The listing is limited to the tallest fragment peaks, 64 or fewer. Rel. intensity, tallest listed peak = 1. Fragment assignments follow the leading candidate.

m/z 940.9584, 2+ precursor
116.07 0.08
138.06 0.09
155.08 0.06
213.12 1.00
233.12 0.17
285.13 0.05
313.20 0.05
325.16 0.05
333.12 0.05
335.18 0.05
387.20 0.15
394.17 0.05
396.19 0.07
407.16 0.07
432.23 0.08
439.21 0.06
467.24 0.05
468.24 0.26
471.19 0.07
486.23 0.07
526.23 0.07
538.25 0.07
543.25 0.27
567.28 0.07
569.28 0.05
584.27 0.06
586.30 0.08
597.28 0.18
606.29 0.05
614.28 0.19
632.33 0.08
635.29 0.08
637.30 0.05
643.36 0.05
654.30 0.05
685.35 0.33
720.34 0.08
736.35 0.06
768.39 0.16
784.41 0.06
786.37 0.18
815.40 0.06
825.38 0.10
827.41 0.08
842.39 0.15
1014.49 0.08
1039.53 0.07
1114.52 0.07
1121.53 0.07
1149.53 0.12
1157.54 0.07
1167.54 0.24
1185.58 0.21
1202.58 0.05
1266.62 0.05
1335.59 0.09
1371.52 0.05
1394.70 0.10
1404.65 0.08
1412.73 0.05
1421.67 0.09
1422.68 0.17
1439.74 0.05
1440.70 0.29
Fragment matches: 213.12 = y2, 543.25 = int PGPYQ, 468.24 = y5, 842.39 = b8, 825.38 = b8-17, 116.07 = y1, 1014.49 = b10, 1039.53 = y12
Candidate sequences:
- [Acetyl]-SVPGPYQAATGPSSAPSAPP (90%)
Mods: acetylation on the N-terminus
Error: +3.7 ppm
Cleavages seen: 5 of 19
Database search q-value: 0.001
Source protein: Lipopolysaccharide-induced tumor necrosis factor-alpha factor (LITAF, Q99732)
Position in protein: 2-21
Taxon: Homo sapiens
Measured neutral mass: 1879.902 Da
Order taken from the database: S1-A8, A9-T10, G11-A15, P16-A18

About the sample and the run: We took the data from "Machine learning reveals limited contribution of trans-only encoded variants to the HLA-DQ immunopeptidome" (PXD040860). Sample origin: Homo sapiens. Sample conditions: run type: fraction series; strain: IHW09043; material: HLA-homozygous B lymphoblastoid cells; medium: RPMI with 15% fetal bovine serum and sodium pyruvate; extract: HLA-DQ-bound peptides (SPVL3 antibody affinity eluate); fraction: RP-HPLC fraction 20. Note that the peptides were measured with no protease digestion. The data come from TripleTOF 5600.